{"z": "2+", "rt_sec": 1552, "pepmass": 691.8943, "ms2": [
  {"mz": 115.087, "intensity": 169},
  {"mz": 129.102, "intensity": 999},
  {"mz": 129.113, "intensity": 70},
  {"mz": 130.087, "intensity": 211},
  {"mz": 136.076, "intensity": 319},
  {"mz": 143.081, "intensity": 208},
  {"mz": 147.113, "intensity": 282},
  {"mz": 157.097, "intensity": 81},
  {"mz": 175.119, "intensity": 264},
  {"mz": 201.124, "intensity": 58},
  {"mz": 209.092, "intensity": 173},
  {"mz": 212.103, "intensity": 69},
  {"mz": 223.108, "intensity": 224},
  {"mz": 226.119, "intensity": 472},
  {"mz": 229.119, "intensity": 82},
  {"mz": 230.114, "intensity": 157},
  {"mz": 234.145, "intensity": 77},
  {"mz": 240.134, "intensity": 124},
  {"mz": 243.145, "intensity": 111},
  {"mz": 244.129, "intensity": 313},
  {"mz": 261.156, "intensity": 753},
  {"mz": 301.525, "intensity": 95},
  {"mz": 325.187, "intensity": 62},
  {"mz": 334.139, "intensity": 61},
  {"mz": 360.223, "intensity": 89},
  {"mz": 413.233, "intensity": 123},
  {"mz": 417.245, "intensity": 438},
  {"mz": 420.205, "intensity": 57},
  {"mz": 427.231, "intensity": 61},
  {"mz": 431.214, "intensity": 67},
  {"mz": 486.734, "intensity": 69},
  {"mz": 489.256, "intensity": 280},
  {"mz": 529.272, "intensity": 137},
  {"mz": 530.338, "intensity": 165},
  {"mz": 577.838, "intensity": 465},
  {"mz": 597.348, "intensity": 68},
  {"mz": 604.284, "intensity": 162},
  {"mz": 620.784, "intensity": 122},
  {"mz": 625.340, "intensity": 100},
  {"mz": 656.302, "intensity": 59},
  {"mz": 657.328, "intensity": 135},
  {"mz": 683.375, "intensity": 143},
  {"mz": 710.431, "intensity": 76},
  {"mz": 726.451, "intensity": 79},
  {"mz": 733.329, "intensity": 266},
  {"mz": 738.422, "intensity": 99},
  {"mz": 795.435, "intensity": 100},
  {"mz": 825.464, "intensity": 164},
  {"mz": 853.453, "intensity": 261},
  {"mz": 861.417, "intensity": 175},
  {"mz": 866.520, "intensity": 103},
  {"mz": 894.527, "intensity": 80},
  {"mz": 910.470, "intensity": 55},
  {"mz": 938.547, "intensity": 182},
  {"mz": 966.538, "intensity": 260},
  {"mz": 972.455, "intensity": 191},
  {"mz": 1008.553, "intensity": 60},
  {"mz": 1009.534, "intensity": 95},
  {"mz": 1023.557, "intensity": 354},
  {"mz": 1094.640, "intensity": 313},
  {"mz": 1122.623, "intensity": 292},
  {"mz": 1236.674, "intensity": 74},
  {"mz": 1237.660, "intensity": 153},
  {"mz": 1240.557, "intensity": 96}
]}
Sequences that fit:
- IDSGRQPVIGVNK, secure
Modified residues: none; Explained intensity: 52%; Cleavages seen: 8 of 12; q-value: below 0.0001; Taxon: Streptomyces peucetius; Observed mass: 1381.774 Da
Explained peaks: 129.102 (y1-H2O) | 129.113 (imm(R)) | 130.087 (y1-NH3) | 147.113 (y1) | 201.124 (a2) | 229.119 (b2) | 243.145 (y2-H2O) | 244.129 (y2-NH3) | 261.156 (y2) | 325.187 (internal-QPV) | 360.223 (y3) | 417.245 (y4) | 427.231 (b8++) | 529.272 (b5) | 577.838 (y11++) | 657.328 (b6) | 683.375 (precursor-NH3++) | 726.451 (y7) | 825.464 (a8) | 853.453 (b8) | 938.547 (a9) | 966.538 (b9) | 1023.557 (b10) | 1122.623 (b11) | 1236.674 (b12)

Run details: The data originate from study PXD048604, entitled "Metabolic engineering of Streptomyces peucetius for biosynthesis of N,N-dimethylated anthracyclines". This one is from Streptomyces peucetius subsp. caesius. The sample was digested using trypsin. Peptides were fragmented with HCD and the spectra were recorded on Q Exactive HF.